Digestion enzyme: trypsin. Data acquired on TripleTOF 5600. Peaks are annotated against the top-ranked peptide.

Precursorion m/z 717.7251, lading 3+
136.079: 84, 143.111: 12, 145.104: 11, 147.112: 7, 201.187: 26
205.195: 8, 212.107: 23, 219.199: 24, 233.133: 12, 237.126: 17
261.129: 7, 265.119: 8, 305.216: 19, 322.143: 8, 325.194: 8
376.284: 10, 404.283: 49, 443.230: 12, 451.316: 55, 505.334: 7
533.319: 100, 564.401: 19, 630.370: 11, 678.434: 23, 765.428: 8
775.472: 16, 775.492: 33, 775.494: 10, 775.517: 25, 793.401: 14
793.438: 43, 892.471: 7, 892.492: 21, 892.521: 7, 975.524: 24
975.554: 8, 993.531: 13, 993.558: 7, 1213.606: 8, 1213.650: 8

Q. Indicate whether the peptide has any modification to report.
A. Yep: an iTRAQ 8-plex tag on the N-terminus and an iTRAQ 8-plex tag on K13.

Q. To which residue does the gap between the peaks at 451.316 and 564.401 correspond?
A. The gap amounts to 113.085; the matching residue is leucine or isoleucine (L/I) at residue mass 113.084.

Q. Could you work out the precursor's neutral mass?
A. Take the m/z, subtract 1.00728, multiply what remains by 3, and you get 2150.153 Da.

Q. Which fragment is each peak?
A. 451.316: y1, 564.401: y2, 678.434: y3, 775.494: y4, 404.283: b1, 533.319: b2, 630.370: b3, 793.438: b4, 892.521: b5, 993.558: b6, 1213.650: b8, 975.554: b6-H2O, 376.284: a1, 505.334: a2, 265.119: int. TY

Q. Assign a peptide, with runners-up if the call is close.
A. (itraq8)-VEPYVTYGYPNLK(itraq8)
Match probability: 0.99

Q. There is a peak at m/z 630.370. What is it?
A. It is b3 at m/z 630.370: the first 3 residues (VEP), charge 1+.

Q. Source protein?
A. 60S ribosomal protein (Ahy_B05g074249, A0A444YYB3), residues 131 to 143 (not unique: other genes encoding it, 4).

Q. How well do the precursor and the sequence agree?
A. Theoretical m/z = 717.7364, thus error = -15.7 ppm.